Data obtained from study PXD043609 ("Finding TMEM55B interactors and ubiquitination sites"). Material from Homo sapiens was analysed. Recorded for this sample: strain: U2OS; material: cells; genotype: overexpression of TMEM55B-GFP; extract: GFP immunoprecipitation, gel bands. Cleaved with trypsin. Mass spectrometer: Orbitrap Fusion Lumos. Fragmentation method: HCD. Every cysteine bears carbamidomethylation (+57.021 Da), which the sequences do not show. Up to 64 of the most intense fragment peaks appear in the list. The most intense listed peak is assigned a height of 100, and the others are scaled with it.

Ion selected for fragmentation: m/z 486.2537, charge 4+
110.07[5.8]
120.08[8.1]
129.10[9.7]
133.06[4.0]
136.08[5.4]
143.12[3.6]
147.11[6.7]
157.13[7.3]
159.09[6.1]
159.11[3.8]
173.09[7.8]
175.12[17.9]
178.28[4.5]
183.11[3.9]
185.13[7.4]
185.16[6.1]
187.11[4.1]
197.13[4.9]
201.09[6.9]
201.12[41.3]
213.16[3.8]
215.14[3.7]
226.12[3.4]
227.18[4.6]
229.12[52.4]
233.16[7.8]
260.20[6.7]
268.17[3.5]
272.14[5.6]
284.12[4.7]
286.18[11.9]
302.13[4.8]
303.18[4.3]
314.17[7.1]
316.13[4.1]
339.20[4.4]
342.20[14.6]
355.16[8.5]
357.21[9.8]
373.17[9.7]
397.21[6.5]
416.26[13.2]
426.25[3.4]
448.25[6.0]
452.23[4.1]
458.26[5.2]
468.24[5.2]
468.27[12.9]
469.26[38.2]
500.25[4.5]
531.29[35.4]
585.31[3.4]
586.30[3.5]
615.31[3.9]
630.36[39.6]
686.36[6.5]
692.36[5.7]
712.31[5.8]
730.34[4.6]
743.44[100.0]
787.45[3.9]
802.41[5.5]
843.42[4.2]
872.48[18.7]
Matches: {"VSSWVGHYGALVTHSSVR": 0.90}
Modifications: none | Error: +0.0 ppm | Matched intensity: 9% | Backbone bonds with an ion: 6 of 17 | Protein match: F-box only protein 17 (FBXO17, Q96EF6) | Location: 255-272 | Order not shown by the fragments: V1-S2, S3-V5, G6-V12, S15-V17
Explained peaks: [(110.07, "imm H"), (136.08, "imm Y"), (159.09, "imm W"), (159.11, "a2"), (175.12, "y1"), (187.11, "b2"), (448.25, "y4"), (585.31, "y5"), (686.36, "y6"), (692.36, "y13^2")]